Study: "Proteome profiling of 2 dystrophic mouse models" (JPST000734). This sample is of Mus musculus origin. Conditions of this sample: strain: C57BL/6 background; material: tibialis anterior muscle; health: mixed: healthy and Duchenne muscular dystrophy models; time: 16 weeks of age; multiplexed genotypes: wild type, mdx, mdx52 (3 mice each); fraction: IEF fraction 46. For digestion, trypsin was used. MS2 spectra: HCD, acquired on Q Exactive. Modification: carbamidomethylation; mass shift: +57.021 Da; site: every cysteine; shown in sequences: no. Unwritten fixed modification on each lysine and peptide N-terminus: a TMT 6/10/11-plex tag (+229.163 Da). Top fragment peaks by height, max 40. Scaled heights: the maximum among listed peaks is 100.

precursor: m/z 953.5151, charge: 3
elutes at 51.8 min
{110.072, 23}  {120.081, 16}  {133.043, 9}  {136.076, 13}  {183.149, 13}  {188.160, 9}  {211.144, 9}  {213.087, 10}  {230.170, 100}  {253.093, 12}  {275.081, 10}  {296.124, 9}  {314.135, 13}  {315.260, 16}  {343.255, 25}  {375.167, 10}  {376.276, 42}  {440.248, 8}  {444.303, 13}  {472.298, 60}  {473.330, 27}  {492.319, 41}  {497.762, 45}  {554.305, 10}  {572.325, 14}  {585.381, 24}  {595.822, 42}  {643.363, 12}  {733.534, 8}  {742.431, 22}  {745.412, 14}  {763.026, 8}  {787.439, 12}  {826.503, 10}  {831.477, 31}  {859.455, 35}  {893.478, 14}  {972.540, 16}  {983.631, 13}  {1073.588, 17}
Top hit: LEICNLTPDTLTCDSYKK
ID confidence: 99%
Other candidates: n/a
Calculated monoisotopic mass: 2857.5174 Da | Precursor error: +2.1 ppm | Bond coverage: 11 of 17 | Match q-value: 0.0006 | Residues whose order the peaks leave open: P8-D9, T10-D14, S15-Y16
Peak identities: 376.276 y1, 733.534 y2, 983.631 y4, 492.319 y4(2+), 787.439 y9(2+), 893.478 y11(2+), 343.255 b1, 472.298 b2, 585.381 b3, 745.412 b4, 859.455 b5, 972.540 b6, 1073.588 b7, 315.260 a1, 444.303 a2, 213.087 int PD, 275.081 int CN, 296.124 int TPD-H2O, 314.135 int TPD, 375.167 int LTC, 133.043 C(cam) immonium, 136.076 Y immonium, 230.170 intact tag